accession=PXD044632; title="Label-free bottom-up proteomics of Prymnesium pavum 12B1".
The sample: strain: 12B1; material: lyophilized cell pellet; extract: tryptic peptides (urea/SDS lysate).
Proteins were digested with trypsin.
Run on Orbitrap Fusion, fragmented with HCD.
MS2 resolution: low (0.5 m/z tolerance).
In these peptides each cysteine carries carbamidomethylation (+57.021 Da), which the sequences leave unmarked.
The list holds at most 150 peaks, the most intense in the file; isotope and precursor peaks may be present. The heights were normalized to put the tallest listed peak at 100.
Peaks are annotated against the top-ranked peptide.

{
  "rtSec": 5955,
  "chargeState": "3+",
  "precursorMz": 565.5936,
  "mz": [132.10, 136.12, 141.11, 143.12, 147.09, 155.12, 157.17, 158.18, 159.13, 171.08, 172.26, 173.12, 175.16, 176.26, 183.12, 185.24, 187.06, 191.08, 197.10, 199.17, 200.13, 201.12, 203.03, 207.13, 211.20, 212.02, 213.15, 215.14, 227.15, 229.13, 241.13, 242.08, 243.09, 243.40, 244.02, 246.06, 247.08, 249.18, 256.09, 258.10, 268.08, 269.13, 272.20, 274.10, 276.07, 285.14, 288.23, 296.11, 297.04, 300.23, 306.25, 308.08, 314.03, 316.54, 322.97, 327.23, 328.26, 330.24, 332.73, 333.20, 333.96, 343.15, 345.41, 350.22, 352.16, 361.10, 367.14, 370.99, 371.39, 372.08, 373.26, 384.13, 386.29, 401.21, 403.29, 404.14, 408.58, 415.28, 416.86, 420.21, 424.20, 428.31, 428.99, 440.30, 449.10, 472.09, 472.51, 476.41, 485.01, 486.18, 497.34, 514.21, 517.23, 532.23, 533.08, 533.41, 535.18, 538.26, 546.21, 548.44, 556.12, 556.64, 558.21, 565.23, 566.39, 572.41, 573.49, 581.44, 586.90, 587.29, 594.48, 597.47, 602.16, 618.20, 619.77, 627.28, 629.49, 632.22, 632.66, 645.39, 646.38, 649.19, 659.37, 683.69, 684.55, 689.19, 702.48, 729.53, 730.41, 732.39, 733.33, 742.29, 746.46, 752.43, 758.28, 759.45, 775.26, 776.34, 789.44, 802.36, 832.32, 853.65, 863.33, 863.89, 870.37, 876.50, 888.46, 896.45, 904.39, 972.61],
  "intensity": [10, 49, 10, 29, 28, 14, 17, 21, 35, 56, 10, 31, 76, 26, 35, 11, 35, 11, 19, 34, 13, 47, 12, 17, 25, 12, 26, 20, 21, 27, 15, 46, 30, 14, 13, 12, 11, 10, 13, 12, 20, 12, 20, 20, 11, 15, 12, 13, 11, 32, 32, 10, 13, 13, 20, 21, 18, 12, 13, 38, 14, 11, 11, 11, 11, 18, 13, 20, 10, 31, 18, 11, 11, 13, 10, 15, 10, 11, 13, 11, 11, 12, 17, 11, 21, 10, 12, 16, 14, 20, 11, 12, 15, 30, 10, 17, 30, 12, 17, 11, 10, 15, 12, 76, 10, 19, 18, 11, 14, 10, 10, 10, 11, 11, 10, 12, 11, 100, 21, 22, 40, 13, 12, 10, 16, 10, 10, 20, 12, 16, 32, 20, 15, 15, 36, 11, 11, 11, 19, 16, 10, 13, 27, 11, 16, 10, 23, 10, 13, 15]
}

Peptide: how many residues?
15 amino acid residues.

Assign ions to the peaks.
147.09 [y1]; 276.07 [y2]; 333.20 [y3]; 535.18 [y5]; 632.22 [y6]; 733.33 [y7]; 367.14 [y7++]; 832.32 [y8]; 416.86 [y8++]; 449.10 [b3]; 546.21 [b4]; 659.37 [b5]; 863.33 [b7]; 532.23 [b9++]; 306.25 [a2]; 159.13 [imm(W)]

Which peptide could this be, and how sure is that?
FWDPLGM(ox)VTPSDGEK
Certainty: very strong

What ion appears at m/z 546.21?
m/z 546.21 = b4; the first 4 residues (FWDP), charge 1+.